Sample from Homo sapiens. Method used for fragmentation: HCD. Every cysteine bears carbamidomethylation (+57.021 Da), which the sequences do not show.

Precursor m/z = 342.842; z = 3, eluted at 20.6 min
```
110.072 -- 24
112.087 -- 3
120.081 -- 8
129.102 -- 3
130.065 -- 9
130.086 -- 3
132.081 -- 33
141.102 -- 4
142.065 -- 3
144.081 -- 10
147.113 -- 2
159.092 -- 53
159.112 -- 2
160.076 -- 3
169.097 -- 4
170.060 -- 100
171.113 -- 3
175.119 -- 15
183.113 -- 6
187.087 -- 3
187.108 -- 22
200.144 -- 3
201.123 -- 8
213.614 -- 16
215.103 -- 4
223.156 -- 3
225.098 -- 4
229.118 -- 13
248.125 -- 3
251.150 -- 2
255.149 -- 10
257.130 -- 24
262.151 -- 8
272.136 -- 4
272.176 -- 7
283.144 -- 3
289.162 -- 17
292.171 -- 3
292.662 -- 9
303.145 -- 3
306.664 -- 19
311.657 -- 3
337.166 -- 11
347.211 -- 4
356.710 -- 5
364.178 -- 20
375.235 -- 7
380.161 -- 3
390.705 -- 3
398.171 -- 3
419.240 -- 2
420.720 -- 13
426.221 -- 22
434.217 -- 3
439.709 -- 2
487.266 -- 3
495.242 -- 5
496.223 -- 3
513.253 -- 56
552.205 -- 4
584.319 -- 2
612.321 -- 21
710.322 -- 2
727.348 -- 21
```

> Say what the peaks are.
175.12 (y1), 289.16 (y2), 426.22 (y3), 213.61 (y3²⁺), 513.25 (y4), 257.13 (y4²⁺), 612.32 (y5), 306.66 (y5²⁺), 727.35 (y6), 364.18 (y6²⁺), 420.72 (y7²⁺), 272.14 (y2-NH3), 495.24 (y4-H2O), 496.22 (y4-NH3), 248.13 (y4-H2O²⁺), 710.32 (y6-NH3), 272.18 (a2), 337.17 (prec-NH3³⁺), 159.11 (internal VS-CO), 169.10 (internal VS-H2O), 187.11 (internal VS), 201.12 (internal LD-CO), 215.10 (internal DV), 225.10 (internal SH), 229.12 (internal LD), 110.07 (imm(H)), 112.09 (imm(R-NH3)), 159.09 (imm(W))

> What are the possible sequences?
WLDVSHNR
How sure: very high, 99%

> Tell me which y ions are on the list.
y1, y2, y3, y4, y5, y6 and y7.

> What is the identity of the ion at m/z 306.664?
That peak, m/z 306.664, is y5²⁺: the last 5 residues (VSHNR), charge 2+.